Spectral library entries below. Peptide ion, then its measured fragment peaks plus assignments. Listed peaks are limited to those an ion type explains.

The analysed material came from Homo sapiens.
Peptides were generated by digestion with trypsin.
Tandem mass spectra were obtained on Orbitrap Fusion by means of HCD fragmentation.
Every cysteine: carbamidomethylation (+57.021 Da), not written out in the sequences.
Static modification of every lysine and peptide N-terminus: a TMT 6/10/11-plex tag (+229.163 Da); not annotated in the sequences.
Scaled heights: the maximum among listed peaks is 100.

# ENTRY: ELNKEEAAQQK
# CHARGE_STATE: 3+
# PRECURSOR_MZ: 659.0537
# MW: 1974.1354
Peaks
230.17|100(cleaved tag)  331.22|8(a1+)  359.21|31(b1+)  376.28|42(y1+)
472.30|18(b2+)  504.34|36(y2+)  536.82|34(b5++)  586.34|23(b3+)
601.35|64(b6++)  615.37|9(y3-NH3+)  632.39|33(y3+)  636.86|39(b7++)
653.05|29(precursor-H2O+++)  653.38|81(precursor-NH3+++)  672.38|42(b8++)  695.41|12(y8++)
703.43|41(y4+)  736.41|37(b9++)  752.43|21(y9++)  774.47|42(y5+)
800.44|27(b10++)  808.97|34(y10++)  903.51|25(y6+)  1032.56|12(y7+)
Chance of being right: 99%